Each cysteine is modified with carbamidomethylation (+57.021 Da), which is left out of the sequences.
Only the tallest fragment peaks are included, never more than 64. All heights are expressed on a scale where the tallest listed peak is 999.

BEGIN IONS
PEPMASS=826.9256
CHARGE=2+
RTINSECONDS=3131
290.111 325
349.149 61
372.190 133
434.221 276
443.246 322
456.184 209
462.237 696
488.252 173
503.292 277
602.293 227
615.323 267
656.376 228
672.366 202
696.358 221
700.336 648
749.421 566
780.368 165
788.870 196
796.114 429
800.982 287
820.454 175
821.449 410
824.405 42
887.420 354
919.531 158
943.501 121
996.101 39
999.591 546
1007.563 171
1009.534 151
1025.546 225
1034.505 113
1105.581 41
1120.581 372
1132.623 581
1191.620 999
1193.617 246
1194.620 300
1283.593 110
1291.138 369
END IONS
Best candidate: SFNIANSVAFVVGEAK (90%)
Mods: none | Chemical formula: C75H117N19O23 | Precursor mass error: -12.3 ppm | Intensity explained: 34% | Bonds covered: 7 of 15 | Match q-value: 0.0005 | From protein: Putative tRNA (cytidine(34)-2'-O)-methyltransferase (BKM63_01775, A0A1J7CWH2) | Residues: 129-144 | Precursor neutral mass: 1651.837 Da | Order taken from the database: S1-N3, N6-S7, F10-V11, V12-K16
Annotation: y5 503.292, y7 749.421, y8 820.454, y9 919.531, y11 1120.581, y12 1191.620, b3 349.149, b4 462.237, b9-NH3 887.420, b10-NH3 1034.505, internal ANSV 372.190

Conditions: Sample origin: Flavobacterium johnsoniae. Protein cleavage by trypsin. The instrument in this experiment was timsTOF Pro.